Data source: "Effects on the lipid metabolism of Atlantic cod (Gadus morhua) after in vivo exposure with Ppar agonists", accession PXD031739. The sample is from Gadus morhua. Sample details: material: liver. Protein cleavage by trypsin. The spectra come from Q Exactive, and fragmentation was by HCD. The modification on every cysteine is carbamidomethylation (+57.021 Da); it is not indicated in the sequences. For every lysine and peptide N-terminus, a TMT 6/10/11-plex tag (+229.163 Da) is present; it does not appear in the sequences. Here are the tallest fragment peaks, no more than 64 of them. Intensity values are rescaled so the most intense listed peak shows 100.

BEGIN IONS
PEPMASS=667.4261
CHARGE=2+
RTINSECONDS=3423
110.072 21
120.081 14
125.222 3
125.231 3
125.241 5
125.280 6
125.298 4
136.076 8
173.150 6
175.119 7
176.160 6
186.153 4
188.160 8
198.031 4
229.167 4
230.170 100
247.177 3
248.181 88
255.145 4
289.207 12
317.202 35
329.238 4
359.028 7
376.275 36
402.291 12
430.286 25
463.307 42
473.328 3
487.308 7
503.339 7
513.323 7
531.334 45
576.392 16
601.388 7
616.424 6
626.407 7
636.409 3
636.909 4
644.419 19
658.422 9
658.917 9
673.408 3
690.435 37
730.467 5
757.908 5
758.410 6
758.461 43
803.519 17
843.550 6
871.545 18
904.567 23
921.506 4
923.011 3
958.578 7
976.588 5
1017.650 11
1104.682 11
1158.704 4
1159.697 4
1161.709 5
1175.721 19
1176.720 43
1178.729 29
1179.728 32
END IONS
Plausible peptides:
* SLTINISK (99%)
Modified residues: only the fixed ones
Precursor mass error: -0.4 ppm
Backbone bonds with an ion: 7 of 7
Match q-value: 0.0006
Order taken from the database: none
Peak annotations: cleaved tag at 230.170, a1 at 289.207, b1 at 317.202, y1 at 376.275, a2 at 402.291, b2 at 430.286, y2 at 463.307, a3 at 503.339, b3-H2O at 513.323, b3 at 531.334, y3 at 576.392, a4 at 616.424, b4-H2O at 626.407, b4 at 644.419, precursor-H2O^2 at 658.422, precursor-NH3^2 at 658.917, y4-NH3 at 673.408, y4 at 690.435, a5 at 730.467, b5 at 758.461, y5 at 803.519, a6 at 843.550, b6 at 871.545, y6 at 904.567, b7 at 958.578, y7 at 1017.650